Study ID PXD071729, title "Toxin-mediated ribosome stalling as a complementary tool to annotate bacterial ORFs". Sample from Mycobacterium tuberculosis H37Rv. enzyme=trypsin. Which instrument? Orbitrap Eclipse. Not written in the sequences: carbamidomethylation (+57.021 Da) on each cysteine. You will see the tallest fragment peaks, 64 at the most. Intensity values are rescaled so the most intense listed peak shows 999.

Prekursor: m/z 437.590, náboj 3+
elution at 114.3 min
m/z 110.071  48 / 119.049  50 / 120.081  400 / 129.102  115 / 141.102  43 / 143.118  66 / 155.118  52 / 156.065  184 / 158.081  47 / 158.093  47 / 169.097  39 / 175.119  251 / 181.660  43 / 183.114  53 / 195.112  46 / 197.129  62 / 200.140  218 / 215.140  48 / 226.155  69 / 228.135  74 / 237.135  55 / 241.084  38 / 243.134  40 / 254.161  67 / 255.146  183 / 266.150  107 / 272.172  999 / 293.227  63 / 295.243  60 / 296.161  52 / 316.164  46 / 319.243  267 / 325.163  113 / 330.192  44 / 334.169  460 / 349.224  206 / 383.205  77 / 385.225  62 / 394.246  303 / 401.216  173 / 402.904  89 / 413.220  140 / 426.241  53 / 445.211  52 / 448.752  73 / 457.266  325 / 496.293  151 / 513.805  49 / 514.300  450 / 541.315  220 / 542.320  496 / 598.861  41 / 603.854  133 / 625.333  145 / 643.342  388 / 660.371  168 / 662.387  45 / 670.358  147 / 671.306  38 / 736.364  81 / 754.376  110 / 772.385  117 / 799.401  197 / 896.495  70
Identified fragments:
y10 2+ 542.320
y6-NH3 643.342
y8 2+ 457.266
y1 175.119
a2 200.140
y6 660.371
b2 228.135
y8-NH3 2+ 448.752
y8-NH3 896.495
y9 2+ 513.805
y1-NH3 158.093
y11 2+ 598.861
Call: NLGIPRPTLSSR
Estimated confidence: 99%
Mods: none
Backbone bonds with an ion: 6 of 11
From protein: Uncharacterized HTH-type transcriptional regulator Rv3095 (Rv3095, P9WMG3)
Residues: 47-58
Order not shown by the fragments: P5-R6, P7-S11
Probable co-eluting peptide: KPPAFEELEPR [z=3] - b2 226.155, y2 272.172, b4 394.246, y3 401.216, y4 514.300, b5 541.315, b6 670.358, y6 772.385, b7 799.401